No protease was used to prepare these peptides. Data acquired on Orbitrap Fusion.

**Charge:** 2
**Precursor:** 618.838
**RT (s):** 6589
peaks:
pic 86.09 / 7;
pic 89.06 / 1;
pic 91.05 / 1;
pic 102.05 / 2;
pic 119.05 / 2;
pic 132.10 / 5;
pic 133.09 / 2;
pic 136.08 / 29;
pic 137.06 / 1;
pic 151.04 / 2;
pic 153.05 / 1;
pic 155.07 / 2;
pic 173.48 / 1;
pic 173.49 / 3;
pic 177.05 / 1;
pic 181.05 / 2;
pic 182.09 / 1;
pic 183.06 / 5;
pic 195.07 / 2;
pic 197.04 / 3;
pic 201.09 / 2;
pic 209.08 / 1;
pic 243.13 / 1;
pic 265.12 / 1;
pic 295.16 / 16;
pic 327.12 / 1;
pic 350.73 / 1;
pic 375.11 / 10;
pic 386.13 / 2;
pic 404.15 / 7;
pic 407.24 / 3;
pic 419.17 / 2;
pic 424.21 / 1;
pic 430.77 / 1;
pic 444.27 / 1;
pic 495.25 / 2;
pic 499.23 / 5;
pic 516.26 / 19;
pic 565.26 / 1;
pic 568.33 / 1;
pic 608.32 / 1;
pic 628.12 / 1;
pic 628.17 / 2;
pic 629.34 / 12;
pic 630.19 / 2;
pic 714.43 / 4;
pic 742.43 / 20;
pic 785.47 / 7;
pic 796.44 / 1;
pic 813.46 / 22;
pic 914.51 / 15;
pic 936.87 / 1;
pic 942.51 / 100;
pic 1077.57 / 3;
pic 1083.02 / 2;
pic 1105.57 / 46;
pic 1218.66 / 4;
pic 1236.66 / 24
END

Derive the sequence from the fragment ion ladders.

The precursor, m/z 618.838 with charge state 2+, has neutral mass 1235.661 Da.

Start at 19.018 (water plus a proton) and follow the y series from the C-terminus:
y1 132.10: +113.08 = L/I
y2 295.16: +163.06 = Y
y3 424.21: +129.05 = E
y4 495.25: +71.04 = A
y5 608.32: +113.07 = L/I
The whole peptide (MH+) lies 628.35 above the last y ion, matching a stretch that the mass alone does not identify

From a start of one proton (1.007), the b ions read from the N-terminal end:
b ion 516.26: +515.25 = a stretch that the mass alone does not identify
b ion 629.34: +113.08 = L/I
b ion 742.43: +113.09 = L/I
b ion 813.46: +71.03 = A
b ion 942.51: +129.05 = E
b ion 1105.57: +163.06 = Y
From the last b ion up to MH+ less water: 113.09 = L/I

Combined: {515.25}LLAEYL. These steps give only the mass of each gap. Any L could be I.

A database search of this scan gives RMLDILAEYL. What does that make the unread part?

Gap 515.25 -> RMLD (515.253)
Whole peptide: calculated 1235.658 Da, measured 1235.661.

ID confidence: 99%
Fragment ions: 86.09 [imm(L/I)] | 102.05 [imm(E)] | 132.10 [y1] | 136.08 [imm(Y)] | 201.09 [AE internal] | 295.16 [y2] | 407.24 [b7++] | 424.21 [y3] | 495.25 [y4] | 499.23 [b4-NH3] | 516.26 [b4] | 608.32 [y5] | 629.34 [b5] | 714.43 [a6] | 742.43 [b6] | 785.47 [a7] | 796.44 [b7-NH3] | 813.46 [b7] | 914.51 [a8] | 942.51 [b8] | 1077.57 [a9] | 1105.57 [b9] | 1236.66 [parent]